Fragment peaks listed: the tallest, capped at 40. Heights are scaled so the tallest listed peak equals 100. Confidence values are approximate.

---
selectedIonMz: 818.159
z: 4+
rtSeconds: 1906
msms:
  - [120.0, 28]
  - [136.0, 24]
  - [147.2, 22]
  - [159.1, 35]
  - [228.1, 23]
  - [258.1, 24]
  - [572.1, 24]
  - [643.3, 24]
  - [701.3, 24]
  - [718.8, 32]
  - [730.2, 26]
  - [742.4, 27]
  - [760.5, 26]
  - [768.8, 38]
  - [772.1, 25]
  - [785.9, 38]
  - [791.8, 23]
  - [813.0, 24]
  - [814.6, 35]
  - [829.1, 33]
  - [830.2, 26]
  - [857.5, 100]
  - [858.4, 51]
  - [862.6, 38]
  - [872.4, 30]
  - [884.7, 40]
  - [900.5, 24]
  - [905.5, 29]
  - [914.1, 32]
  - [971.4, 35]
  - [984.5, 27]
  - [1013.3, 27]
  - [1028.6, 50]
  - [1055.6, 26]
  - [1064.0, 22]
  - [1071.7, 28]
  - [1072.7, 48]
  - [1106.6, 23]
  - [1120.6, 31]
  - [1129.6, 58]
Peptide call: WANEAQEALNSDNIMVQYHALGLLYHIR
Reliability: very strong
Competing matches: -
Modified residues: none
Chemical formula: C146H221N41O43S
Monoisotopic mass: 3268.6088 Da
Share of listed intensity explained: 51%
Cleavages seen: 13 of 27
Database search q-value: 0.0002
Stretches of unproven order: W1-A2, N3-A5, Q6-E7, A8-L9, S11-D12, Q17-H19, L21-L23, L24-R28
Fragment assignments:
| m/z | ion |
|---|---|
| 136.0 | immonium Y |
| 159.1 | immonium W |
| 258.1 | b2 |
| 572.1 | b5 |
| 701.3 | y5 |
| 742.4 | y12^2 |
| 791.8 | y13^2 |
| 814.6 | y6 or y21^3 |
| 829.1 | b7 |
| 857.5 | y14^2 |
| 872.4 | a8 |
| 884.7 | b16-18^2 |
| 900.5 | b8 or y23^3 |
| 914.1 | y15^2 |
| 971.4 | y16^2 |
| 984.5 | y8 |
| 1013.3 | b9 |
| 1028.6 | y17^2 or y27^3 |
| 1055.6 | y9 |
| 1071.7 | y18^2 |

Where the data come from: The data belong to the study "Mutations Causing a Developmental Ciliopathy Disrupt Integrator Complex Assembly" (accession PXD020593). Species listed for the study: Drosophila melanogaster and Homo sapiens. Enzyme: trypsin. Analysis was carried out on Orbitrap Fusion. The fragment scans are low resolution (about ±0.5 m/z).